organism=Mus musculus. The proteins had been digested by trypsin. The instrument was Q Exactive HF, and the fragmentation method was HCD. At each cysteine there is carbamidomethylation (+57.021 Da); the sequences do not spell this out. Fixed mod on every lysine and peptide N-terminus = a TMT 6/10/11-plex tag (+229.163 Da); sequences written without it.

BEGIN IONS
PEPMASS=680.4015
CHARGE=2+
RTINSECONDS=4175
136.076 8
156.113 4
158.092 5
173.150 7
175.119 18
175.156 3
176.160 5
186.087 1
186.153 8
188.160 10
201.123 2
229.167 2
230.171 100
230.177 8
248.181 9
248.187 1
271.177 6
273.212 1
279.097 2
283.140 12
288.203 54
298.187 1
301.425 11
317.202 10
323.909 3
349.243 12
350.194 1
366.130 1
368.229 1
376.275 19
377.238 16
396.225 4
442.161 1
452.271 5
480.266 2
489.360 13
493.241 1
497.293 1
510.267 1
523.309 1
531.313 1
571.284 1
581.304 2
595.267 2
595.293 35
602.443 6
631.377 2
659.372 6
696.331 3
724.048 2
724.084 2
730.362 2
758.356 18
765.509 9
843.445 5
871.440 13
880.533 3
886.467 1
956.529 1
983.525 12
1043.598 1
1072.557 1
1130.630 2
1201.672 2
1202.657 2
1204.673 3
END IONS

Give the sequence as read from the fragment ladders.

Converting the precursor at m/z 680.4015 (2+) to neutral mass gives 1358.788 Da.

y ladder as read from the C-terminus, with water plus a proton (19.018) as the base:
y1 376.275: +357.257 = K(+229.16)
y2 489.360: +113.085 = L/I
y3 602.443: +113.083 = L/I
y4 765.509: +163.066 = Y
y5 880.533: +115.024 = D
y6 1043.598: +163.065 = Y
Remainder from the last y ion to MH+: 316.20 = S with the terminal +229.16

b ladder, read from the N-terminal end, beginning with a proton (1.007):
b1 317.202: +316.195 = S with the terminal +229.16
b2 480.266: +163.064 = Y
b3 595.293: +115.027 = D
b4 758.356: +163.063 = Y
b5 871.440: +113.084 = L/I
Subtracting water and the last b ion from MH+: 470.35 = a gap that fits K(+229.16) + L/I (order open)

The sequence assigned to this spectrum is SYDYLLK, and its computed mass is 1358.785 Da. The steps do not tell L from I, so the letters chosen there are not shown by the ladders.

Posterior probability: 99%
Fragment annotation: [(136.076, "Imm-Y"), (230.171, "cleaved tag"), (317.202, "b1"), (376.275, "y1"), (442.161, "int. YDY"), (452.271, "a2"), (480.266, "b2"), (489.360, "y2"), (595.293, "b3"), (602.443, "y3"), (730.362, "a4"), (758.356, "b4"), (765.509, "y4"), (843.445, "a5"), (871.440, "b5"), (880.533, "y5"), (1043.598, "y6")]